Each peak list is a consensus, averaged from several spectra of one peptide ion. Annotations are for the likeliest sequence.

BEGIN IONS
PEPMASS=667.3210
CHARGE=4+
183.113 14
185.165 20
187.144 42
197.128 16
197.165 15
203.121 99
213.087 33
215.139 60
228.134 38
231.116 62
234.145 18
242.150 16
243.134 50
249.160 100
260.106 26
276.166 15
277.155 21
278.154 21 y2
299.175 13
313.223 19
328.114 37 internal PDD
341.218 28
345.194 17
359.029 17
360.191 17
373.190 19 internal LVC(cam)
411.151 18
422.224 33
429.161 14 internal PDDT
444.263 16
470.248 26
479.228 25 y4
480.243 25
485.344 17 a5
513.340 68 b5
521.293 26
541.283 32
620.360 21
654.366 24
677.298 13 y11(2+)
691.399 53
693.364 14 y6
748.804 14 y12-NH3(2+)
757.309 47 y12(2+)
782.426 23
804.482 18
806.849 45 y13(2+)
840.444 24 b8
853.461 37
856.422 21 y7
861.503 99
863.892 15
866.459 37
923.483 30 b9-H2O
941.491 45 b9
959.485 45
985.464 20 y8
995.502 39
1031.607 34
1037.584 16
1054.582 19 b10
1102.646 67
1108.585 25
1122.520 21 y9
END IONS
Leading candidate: KLSALPDDTLVC(cam)C(cam)AHEYTLSNMK
ID confidence: near certain
Molecular formula: C113H184N30O38S3 | Theoretical neutral mass: 2665.2550 Da | Intensity explained: 26% | Order taken from the database: K1-L5, P6-D8, C13-A14, T18-L19, S20-N21, M22-K23

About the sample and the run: Taxonomy: Escherichia coli. How were the ions fragmented? By HCD.